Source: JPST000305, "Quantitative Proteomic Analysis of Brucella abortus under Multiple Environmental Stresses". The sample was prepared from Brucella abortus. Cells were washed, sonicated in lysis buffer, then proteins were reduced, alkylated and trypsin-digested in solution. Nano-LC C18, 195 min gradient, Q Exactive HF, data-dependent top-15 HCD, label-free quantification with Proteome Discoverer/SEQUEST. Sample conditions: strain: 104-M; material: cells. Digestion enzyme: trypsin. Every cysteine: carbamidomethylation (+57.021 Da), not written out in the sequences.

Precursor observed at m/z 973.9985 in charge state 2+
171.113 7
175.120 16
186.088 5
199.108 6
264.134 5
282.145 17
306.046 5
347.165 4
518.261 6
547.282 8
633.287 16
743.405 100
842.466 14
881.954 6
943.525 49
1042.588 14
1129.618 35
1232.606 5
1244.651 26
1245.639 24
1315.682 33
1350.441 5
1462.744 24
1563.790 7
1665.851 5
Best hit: NAPTTFADSVTVPVSLGDR [99%]
Mods: none
Molecular formula: C84H135N23O30
Monoisotopic mass: 1945.9745 Da
Source protein: 3-dehydroquinate synthase (aroB, Q57AM9)
Protein's organism: Brucella abortus
Neutral mass: 1945.982 Da
Order not fixed by the main ion series: N1-A2, P3-T4, P13-V14, S15-L16, G17-D18
Explained peaks:
int LG: 171.113
y1: 175.120
b2: 186.088
int PT: 199.108
y3: 347.165
int PTTFA: 518.261
y5: 547.282
int PTTFAD: 633.287
y7: 743.405
y8: 842.466
y9: 943.525
y10: 1042.588
y11: 1129.618
y12: 1244.651
y13: 1315.682
y14: 1462.744
y15: 1563.790